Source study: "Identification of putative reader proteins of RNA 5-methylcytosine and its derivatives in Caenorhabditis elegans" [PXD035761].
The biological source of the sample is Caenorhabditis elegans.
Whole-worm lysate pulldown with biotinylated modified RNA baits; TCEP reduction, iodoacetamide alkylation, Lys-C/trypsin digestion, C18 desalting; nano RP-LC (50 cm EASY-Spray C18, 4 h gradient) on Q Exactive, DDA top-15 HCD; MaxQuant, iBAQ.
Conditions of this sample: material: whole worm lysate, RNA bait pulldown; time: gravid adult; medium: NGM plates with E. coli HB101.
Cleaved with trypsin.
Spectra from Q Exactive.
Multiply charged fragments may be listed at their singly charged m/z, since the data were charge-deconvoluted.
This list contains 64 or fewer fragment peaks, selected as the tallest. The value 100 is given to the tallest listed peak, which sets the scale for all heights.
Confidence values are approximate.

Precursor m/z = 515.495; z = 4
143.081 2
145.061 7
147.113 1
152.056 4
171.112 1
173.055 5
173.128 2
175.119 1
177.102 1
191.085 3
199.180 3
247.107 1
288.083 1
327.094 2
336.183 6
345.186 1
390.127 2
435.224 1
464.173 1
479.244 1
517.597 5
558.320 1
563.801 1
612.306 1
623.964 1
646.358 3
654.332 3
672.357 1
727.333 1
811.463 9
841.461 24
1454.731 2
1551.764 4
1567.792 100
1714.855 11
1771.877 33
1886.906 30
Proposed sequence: GDDGFP(ox)GRDGLDGLP(ox)GRP(ox)GR
Reliability: moderate
Interpreted peaks: 145.061 [a2], 171.112 [internal GL], 173.055 [b2], 175.119 [y1], 288.083 [b3], 327.094 [b4-H2O], 336.183 [y6++], 345.186 [y3], 563.801 [y11++], 612.306 [y12-H2O++], 654.332 [y6-NH3], 841.461 [y8], 1454.731 [y14], 1567.792 [y15], 1714.855 [y16], 1771.877 [y17], 1886.906 [y18]